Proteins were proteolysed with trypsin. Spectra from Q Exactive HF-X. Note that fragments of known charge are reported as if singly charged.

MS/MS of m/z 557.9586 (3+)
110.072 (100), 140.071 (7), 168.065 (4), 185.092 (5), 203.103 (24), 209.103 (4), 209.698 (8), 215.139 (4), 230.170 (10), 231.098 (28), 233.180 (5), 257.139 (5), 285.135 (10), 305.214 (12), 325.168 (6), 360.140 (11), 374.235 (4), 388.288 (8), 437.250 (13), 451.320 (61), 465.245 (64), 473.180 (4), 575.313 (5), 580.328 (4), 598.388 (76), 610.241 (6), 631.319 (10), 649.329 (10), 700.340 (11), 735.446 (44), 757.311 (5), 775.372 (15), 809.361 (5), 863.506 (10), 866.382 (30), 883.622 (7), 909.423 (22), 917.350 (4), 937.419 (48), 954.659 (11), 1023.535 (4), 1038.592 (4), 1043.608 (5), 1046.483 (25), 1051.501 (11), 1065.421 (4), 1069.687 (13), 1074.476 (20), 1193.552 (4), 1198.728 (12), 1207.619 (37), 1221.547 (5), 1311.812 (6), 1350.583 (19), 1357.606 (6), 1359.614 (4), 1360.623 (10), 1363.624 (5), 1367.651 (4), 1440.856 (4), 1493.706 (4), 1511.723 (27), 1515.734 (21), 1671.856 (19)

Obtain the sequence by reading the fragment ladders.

Since the precursor at m/z 557.9586 has charge 3+, its neutral mass is 1670.854 Da.

With water plus a proton (19.018) as the starting point, the y ladder from the C-terminus reads:
y1 451.320: +432.302 = K(+304.21)
y2 598.388: +147.068 = F
y3 735.446: +137.058 = H
y? 863.506: +128.060 = a mass that would fit Q, or A + G
y? 1023.535: +160.029 = C(+57.02)
y? 1207.619: +184.084 = a mass that would fit P + S
Delta (MH+ - last y): 464.24 = C(+57.02) with the terminal +304.21

b ladder from the N-terminus, baseline proton = 1.007:
b1 465.245: +464.238 = C(+57.02) with the terminal +304.21
b3 649.329: +184.084 = a mass that would fit P + S
b4 809.361: +160.032 = C(+57.02)
b5 866.382: +57.021 = G
b6 937.419: +71.037 = A
b7 1074.476: +137.057 = H
b8 1221.547: +147.071 = F
End of the b ladder to MH+ - H2O: 432.30 = K(+304.21)

That gives (+304.21)-C(+57.02)<184.084>C(+57.02)GAHFK(+304.21); these steps do not settle the rest.

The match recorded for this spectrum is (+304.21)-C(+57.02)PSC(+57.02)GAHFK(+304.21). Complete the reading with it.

- PS: calculated 184.085, observed 184.084
Its calculated mass is 1670.852 Da, and the precursor gives 1670.854.

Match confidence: confident
Ion assignments: 110.072 = immonium H | 598.388 = y2 | 465.245 = b1 | 451.320 = y1 | 937.419 = b6 | 735.446 = y3 | 1207.619 = y8 | 866.382 = b5 | 1046.483 = a7 | 909.423 = a6 | 1074.476 = b7 | 1671.856 = parent | 437.250 = a1 | 305.214 = intact tag | 631.319 = b3-H2O | 863.506 = y5 | 649.329 = b3 | 285.135 = internal HF | 610.241 = internal PSC(+57.02)GAH | 809.361 = b4 | 257.139 = internal HF-CO | 185.092 = internal PS | 1221.547 = b8 | 209.103 = internal AH | 1023.535 = y6 | 473.180 = internal PSC(+57.02)GA | 1193.552 = a8